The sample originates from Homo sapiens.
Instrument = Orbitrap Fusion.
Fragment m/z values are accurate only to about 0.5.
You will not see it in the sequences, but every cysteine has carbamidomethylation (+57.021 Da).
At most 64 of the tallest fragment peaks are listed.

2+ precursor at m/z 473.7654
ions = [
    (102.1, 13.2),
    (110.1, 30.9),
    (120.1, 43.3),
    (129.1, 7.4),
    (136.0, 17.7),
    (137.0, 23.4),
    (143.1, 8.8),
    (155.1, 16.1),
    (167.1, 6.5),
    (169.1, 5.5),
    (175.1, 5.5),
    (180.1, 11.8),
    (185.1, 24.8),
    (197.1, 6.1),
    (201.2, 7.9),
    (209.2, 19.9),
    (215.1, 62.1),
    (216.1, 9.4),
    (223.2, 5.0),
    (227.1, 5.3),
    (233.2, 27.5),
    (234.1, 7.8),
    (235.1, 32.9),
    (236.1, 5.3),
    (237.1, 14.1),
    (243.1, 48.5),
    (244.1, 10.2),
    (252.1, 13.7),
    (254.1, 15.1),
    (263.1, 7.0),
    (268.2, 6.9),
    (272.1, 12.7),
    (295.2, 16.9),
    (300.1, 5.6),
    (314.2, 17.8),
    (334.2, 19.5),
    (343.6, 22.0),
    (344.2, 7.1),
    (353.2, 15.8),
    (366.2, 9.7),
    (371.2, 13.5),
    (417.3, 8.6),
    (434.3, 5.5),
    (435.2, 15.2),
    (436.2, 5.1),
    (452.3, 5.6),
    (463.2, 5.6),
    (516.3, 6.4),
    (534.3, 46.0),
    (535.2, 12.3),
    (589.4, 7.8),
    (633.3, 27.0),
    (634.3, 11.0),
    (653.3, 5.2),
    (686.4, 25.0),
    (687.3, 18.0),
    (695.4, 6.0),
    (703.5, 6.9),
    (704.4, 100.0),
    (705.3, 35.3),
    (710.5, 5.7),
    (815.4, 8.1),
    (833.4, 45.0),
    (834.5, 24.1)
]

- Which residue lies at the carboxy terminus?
  R = arginine.

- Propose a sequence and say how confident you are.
  IEAVYVSR(+10)
Confidence: 99%

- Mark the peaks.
  136.0 (Imm-Y), 167.1 (y1-H2O+), 185.1 (y1+), 215.1 (a2+), 243.1 (b2+), 254.1 (y2-H2O+), 272.1 (y2+), 314.2 (b3+), 353.2 (y3-H2O+), 371.2 (y3+), 417.3 (y7++), 516.3 (y4-H2O+), 534.3 (y4+), 535.2 (y4+ isotope), 633.3 (y5+), 634.3 (y5+ isotope), 686.4 (y6-H2O+), 704.4 (y6+), 705.3 (y6+ isotope), 815.4 (y7-H2O+), 833.4 (y7+), 834.5 (y7+ isotope)

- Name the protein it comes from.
  RNA-binding protein 15 (RBM15, Q96T37), residues 247 to 254.

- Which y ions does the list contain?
  y1, y2, y3, y4, y5, y6 and y7.